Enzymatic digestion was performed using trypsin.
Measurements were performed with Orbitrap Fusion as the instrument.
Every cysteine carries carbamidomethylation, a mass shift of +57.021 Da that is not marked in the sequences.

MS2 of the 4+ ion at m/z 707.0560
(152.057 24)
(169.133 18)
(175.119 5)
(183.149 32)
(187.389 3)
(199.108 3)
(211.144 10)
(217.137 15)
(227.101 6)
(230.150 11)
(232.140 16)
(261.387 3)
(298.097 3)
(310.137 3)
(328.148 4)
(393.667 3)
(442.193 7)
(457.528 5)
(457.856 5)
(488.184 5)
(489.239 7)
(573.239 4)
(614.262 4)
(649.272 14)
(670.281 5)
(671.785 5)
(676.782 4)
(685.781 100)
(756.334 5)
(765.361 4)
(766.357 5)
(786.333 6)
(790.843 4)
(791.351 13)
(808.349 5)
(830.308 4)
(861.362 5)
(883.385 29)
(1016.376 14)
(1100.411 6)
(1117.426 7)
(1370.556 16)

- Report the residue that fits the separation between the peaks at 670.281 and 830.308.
  The spacing of 160.027 matches cysteine (C) with carbamidomethylation, whose residue mass is 160.031.

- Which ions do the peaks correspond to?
  175.119	y(1) +R
232.140	y(2) +G
489.239	y(5) +GAE
649.272	y(6) +C
786.333	y(7) +H
393.667	y(7)²⁺
883.385	y(8) +P
442.193	y(8)²⁺
1370.556	y(12)
685.781	y(12)²⁺
457.528	y(12)³⁺
790.843	y(14)²⁺ +PI
670.281	b(5)
830.308	b(6) +C
1016.376	b(8) +GE
1117.426	b(9) +T
671.785	b(11)²⁺ +KP
676.782	y(12)-H2O²⁺
1100.411	b(9)-NH3
614.262	b(10)-H2O²⁺
217.137	a(2)
183.149	int PI-CO
199.108	int PE-CO
211.144	int PI
227.101	int PE
230.150	int TK
298.097	int CH
310.137	int PET-H2O
328.148	int PET
488.184	int PETC

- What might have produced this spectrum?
  LMCHQCGETKPIPETCPHCGAEGR (near certain)

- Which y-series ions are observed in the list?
  y1, y2, y5, y6, y7, y8, y12 and y14.

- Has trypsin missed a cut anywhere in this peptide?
  No, none.

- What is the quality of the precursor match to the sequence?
  With a calculated m/z of 707.0566, the error comes to -0.8 ppm.

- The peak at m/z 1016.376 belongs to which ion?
  m/z 1016.376 is labelled b(8), which refers to the first 8 residues (LMCHQCGE), charge 1+.